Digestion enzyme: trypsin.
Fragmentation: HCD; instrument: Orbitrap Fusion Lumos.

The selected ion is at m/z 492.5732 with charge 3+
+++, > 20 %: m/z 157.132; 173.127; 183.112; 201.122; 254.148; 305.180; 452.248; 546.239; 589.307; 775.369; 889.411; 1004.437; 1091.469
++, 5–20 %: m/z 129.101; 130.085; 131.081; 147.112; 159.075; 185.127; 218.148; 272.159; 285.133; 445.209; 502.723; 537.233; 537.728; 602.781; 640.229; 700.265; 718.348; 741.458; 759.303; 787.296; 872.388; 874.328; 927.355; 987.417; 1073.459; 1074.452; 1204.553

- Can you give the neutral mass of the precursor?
  1474.698 Da, i.e. (m/z − 1.00728) × 3.

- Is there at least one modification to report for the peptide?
  No, none to report.

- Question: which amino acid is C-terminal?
  The residue is lysine (K).

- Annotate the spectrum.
  147.112 is y(1) +K, 218.148 is y(2) +A, 305.180 is y(3) +S, 452.248 is y(4) +F, 589.307 is y(5) +H, 718.348 is y(6) +E, 775.369 is y(7) +G, 889.411 is y(8) +N, 445.209 is y(8)²⁺, 1004.437 is y(9) +D, 502.723 is y(9)²⁺, 1091.469 is y(10) +S, 546.239 is y(10)²⁺, 1204.553 is y(11) +L, 602.781 is y(11)²⁺, 201.122 is b(2) +IS, 272.159 is b(3) +A, 129.101 is y(1)-H2O, 130.085 is y(1)-NH3, 872.388 is y(8)-NH3, 987.417 is y(9)-NH3, 1073.459 is y(10)-H2O, 1074.452 is y(10)-NH3, 537.233 is y(10)-H2O²⁺, 537.728 is y(10)-NH3²⁺, 183.112 is b(2)-H2O, 254.148 is b(3)-H2O, 173.127 is a(2), 131.081 is internal-SA-CO, 157.132 is internal-AL-CO, 159.075 is internal-SA, 185.127 is internal-AL, 285.133 is internal-HF

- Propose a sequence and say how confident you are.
  ISALSDNGEHFSAK
Match confidence: 99%
Close rivals: none close

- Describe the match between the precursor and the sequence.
  Error in ppm: -5.0 (calculated m/z 492.5757).

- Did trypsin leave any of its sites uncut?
  No missed sites.

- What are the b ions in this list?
  b2 and b3.

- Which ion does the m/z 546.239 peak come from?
  The ion y(10)²⁺ gives the peak at m/z 546.239; it corresponds to the last 10 residues (SDNGEHFSAK), charge 2+.